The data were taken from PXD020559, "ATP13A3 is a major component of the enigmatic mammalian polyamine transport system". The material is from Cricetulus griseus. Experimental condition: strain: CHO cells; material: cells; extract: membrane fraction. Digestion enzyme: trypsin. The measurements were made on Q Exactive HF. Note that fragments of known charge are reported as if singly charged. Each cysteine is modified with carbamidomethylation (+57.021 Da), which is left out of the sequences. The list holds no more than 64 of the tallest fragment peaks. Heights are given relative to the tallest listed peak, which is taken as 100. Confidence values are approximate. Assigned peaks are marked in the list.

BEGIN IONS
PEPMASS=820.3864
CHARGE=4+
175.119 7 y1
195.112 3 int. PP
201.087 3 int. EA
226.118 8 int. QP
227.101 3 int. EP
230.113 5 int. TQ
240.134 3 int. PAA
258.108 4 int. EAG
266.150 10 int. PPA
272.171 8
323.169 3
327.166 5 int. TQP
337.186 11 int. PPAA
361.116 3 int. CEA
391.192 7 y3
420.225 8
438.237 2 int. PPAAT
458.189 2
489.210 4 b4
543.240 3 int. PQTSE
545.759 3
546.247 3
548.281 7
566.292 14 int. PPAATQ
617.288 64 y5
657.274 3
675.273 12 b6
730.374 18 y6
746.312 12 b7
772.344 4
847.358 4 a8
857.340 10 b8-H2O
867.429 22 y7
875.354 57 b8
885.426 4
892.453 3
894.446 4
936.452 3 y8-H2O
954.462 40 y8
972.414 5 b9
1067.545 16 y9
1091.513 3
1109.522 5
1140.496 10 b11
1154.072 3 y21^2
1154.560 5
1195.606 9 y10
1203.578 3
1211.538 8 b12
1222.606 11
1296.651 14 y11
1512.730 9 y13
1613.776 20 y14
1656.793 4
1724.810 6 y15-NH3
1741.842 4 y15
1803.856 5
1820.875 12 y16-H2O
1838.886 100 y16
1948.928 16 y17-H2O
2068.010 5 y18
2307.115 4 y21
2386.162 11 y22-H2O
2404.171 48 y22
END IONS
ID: KCEAGEAEPPAATQPQTSETQISHLPESER (very strong, 99%)
PTMs: only the fixed ones; Theoretical neutral mass: 3277.5157 Da; Share of listed intensity explained: 88%; Bond coverage: 20 of 29; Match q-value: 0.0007